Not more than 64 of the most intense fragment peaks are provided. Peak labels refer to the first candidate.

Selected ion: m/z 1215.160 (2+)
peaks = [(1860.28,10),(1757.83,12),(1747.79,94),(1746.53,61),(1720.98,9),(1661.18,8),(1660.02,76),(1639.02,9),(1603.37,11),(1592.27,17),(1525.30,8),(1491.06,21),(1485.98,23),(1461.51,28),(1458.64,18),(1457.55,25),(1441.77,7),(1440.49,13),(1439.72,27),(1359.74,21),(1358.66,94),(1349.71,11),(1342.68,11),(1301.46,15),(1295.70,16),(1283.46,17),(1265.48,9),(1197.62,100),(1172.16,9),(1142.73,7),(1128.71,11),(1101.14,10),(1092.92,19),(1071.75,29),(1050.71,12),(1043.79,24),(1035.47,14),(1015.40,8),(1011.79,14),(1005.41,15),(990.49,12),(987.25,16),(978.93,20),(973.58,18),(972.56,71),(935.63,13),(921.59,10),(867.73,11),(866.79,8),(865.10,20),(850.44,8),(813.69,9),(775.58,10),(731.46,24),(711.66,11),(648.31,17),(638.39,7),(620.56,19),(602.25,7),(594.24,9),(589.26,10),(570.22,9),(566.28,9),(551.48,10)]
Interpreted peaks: b6 at 570.22; y9 at 972.56; y9 iso1 at 973.58; y19 2+ at 987.25; b11 at 1071.75; b12 at 1128.71; b13-H2O or y11-NH3 at 1197.62; y12 at 1301.46; y13 at 1358.66; y13 iso1 at 1359.74; b15-H2O at 1439.72; b15 at 1457.55; b15 iso1 at 1458.64; y16 at 1660.02; y16 iso1 at 1661.18; y17 at 1746.53
Shortlist:
1. PASSNLLSGLMGSLEPTTSLLGQR, probability 90%
Elemental formula: C103H177N29O36S | Share of listed intensity explained: 46% | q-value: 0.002 | Neutral mass: 2428.305 Da

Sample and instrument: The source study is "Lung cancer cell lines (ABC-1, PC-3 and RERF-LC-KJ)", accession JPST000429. The sample was prepared from Homo sapiens. Label-free whole-proteome profiling of three human lung adenocarcinoma cell lines (ABC-1, PC-3 and RERF-LC-KJ). Each cell line appears to have been analysed in three runs, each split into numbered fractions. Experimental condition: strain: RERF-LC-KJ; material: cells; health: lung adenocarcinoma. Protein cleavage by trypsin. MS2 spectra: CID, acquired on LTQ Orbitrap. Fragments were measured at unit resolution, so match them within 0.5 m/z.